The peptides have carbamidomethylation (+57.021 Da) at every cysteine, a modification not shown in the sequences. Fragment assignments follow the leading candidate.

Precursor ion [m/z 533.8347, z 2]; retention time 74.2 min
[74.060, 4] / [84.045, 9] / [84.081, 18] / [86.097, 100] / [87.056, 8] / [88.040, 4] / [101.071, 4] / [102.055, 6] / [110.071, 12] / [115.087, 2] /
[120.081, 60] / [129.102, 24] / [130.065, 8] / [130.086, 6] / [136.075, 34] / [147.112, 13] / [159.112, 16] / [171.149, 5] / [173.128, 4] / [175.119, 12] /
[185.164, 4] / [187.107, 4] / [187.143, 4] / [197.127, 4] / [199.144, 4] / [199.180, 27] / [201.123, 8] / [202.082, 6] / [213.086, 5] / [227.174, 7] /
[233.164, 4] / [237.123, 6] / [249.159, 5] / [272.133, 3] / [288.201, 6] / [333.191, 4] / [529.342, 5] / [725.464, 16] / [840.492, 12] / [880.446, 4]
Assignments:
- immonium L/I, 86.097
- immonium D, 88.040
- y1, 175.119
- a2, 199.180
- b2, 227.174
- y5, 529.342
- y7, 725.464
- y8, 840.492
Interpretation: IIDPVLALGR
Confidence: 90%
Mods: none
Calculated mass: 1065.6546 Da
Mass error: +0.2 ppm
Intensity explained: 38%
Bond coverage: 4 of 9
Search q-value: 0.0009
Source protein: RING-type domain-containing protein (A0A7M7IUU3)
Order taken from the database: P4-V5, L6-G9

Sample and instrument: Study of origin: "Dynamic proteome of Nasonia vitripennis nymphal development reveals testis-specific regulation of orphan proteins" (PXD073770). Species sampled: Nasonia vitripennis. Proteins were subjected to digestion with trypsin. The mass spectrometer was Q Exactive HF.